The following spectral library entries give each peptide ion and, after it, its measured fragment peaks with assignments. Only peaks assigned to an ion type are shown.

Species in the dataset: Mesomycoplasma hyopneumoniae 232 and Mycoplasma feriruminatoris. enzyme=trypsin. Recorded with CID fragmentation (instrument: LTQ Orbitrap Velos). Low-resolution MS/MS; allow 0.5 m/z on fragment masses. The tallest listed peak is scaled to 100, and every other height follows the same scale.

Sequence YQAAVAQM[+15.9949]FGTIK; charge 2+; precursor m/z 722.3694
275.1	7	b2-NH3
292.1	22	b2
345.2	4	b3-H2O
363.1	18	b3
417.1	6	b4-NH3
418.2	7	y4
434.3	9	b4
505.3	9	a5
533.3	13	b5
565.3	13	y5
604.2	8	b6
631.8	5	y12-H2O^2+
823.4	6	y7-NH3
840.4	32	y7
841.4	11	y7 iso1
861.5	12	b8-H2O
862.5	16	b8-NH3
863.5	5	b8-NH3 iso1
879.4	5	b8
911.5	100	y8
912.5	35	y8 iso1
1010.5	40	y9
1011.5	14	y9 iso1
1081.6	21	y10
1082.6	12	y10 iso1
1152.6	47	y11
1153.6	25	y11 iso1
1297.7	6	b12
ID confidence: very strong, 99%

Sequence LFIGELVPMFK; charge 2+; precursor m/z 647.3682
233.2	17	a2
261.2	17	b2
294.3	2	y2
374.3	8	b3
403.3	2	a4
413.4	3	b4-H2O
425.3	3	y3
431.4	3	b4
517.5	19	y9^2+
522.3	100	y4
523.4	17	y4 iso1
560.3	7	b5
591.0	3	y10^2+
621.4	28	y5
622.3	5	y5 iso1
673.4	16	b6
674.5	4	b6 iso1
734.5	18	y6
735.5	5	y6 iso1
744.6	8	a7
754.5	10	b7-H2O
772.5	41	b7
773.6	12	b7 iso1
863.6	19	y7
864.6	4	y7 iso1
920.5	51	y8
921.6	23	y8 iso1
1000.7	2	b9
1033.8	38	y9
1034.7	15	y9 iso1
1147.7	3	b10
ID confidence: very strong, 99%

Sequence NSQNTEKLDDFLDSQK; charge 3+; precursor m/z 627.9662
362.1	17	y3
477.2	36	y4
478.2	7	y4 iso1
516.0	20	b9^2+
573.3	23	b10^2+ or y5-NH3
590.2	61	y5
591.3	14	y5 iso1
669.6	18	y11^2+
720.0	36	y12^2+
737.3	28	y6
738.5	7	y6 iso1
751.8	7	b13-H2O^2+
777.1	100	y13^2+
841.1	67	y14^2+
852.4	31	y7
853.4	14	y7 iso1
859.5	7	b15-H2O^2+
967.5	18	y8
968.5	8	y8 iso1
ID confidence: very strong, 99%